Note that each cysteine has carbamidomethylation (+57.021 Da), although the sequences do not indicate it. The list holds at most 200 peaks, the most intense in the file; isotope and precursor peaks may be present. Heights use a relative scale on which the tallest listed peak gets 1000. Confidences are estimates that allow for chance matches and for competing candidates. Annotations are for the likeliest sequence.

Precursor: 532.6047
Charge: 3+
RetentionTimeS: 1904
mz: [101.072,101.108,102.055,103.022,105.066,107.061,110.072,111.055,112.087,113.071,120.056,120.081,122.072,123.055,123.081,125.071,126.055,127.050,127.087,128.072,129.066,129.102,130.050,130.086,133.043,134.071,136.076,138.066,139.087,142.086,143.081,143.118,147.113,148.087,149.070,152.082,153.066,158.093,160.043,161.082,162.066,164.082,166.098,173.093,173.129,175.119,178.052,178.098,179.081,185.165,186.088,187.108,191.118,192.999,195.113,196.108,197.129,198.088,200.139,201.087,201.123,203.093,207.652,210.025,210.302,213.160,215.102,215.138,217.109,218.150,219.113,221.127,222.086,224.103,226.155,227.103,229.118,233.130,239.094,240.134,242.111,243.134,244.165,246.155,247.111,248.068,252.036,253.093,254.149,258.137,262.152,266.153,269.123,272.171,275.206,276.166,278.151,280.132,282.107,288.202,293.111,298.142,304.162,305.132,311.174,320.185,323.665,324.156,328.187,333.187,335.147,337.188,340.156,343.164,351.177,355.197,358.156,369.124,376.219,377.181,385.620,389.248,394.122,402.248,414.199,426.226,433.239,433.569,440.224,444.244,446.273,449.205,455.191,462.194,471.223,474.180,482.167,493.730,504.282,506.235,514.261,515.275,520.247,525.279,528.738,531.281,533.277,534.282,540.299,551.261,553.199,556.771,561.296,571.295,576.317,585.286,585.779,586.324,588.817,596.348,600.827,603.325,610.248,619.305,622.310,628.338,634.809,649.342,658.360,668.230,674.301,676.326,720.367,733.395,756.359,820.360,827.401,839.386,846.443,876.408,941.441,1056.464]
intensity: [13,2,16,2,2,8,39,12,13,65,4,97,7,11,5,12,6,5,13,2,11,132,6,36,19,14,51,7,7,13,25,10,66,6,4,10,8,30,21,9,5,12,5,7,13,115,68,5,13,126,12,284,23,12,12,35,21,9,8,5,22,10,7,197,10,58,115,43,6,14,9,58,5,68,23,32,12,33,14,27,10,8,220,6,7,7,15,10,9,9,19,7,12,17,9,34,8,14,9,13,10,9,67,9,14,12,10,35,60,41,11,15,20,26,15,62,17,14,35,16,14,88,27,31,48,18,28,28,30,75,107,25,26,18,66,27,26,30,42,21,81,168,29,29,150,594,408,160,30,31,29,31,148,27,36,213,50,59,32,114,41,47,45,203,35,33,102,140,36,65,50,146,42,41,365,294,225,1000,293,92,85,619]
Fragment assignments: {"101.108": "imm. K", "110.072": "imm. H", "129.102": "y1-H2O", "130.086": "y1-NH3", "147.113": "y1", "187.108": "a2", "215.102": "b2", "275.206": "y2", "328.187": "b3", "389.248": "y4", "414.199": "y8++", "471.223": "y9++", "504.282": "y5", "528.738": "y10++", "585.286": "y11++", "619.305": "y6", "634.809": "y12++", "756.359": "y7", "827.401": "y8", "941.441": "y9", "1056.464": "y10"}
Assignment: DVIVIDNAHDDGGKK (99%)
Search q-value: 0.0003; Protein match: Ras-related protein YPTC6 (YPTC6, Q39572); Residues: 196-210; Stretches of unproven order: D1-V2

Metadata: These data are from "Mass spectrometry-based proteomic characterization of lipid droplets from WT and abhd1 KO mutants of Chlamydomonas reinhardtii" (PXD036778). The biological source of the sample is Chlamydomonas reinhardtii. The sample: material: isolated lipid droplets; treatment: nitrogen starvation; genotype: abhd1-1 knockout. The peptides result from digestion with trypsin. Instrument = Q Exactive HF.